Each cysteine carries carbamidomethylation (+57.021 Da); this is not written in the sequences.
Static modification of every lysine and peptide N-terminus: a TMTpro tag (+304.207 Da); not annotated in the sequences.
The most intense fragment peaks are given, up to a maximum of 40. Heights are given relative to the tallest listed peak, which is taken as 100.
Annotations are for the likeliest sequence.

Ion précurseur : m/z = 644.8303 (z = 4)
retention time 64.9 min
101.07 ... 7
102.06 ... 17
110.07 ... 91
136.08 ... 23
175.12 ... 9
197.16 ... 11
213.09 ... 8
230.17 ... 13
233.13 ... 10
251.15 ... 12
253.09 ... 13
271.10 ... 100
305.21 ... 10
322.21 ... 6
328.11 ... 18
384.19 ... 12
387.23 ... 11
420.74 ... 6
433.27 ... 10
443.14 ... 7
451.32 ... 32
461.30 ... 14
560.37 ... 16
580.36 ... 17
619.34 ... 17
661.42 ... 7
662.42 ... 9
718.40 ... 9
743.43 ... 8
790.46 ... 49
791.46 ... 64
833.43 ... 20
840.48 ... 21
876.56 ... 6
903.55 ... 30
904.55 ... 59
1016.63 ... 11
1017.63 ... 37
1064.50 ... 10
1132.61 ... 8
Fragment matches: 101.07: imm. Q; 102.06: imm. E; 136.08: imm. Y; 305.21: cleaved tag; 420.74: y4²⁺; 433.27: b1; 451.32: y1; 580.36: y2; 619.34: b3; 718.40: b4; 743.43: y3; 833.43: b5; 840.48: y4
Candidate: QEGVDPDDVYSQVPYEK
Assignment confidence: secure, 99%
Chemical formula: C102[13C]14H176N22[15N]4O39
Precursor error: -0.7 ppm
Intensity explained: 24%
Bonds covered: 8 of 16
Precursor neutral mass: 2575.292 Da
Residues the ladder does not order: E2-G3, P6-V13

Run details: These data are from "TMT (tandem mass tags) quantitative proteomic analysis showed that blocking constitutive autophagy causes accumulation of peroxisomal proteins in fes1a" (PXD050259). The material is from Arabidopsis thaliana. Cleavage enzyme: trypsin. Acquisition: HCD on Q Exactive HF.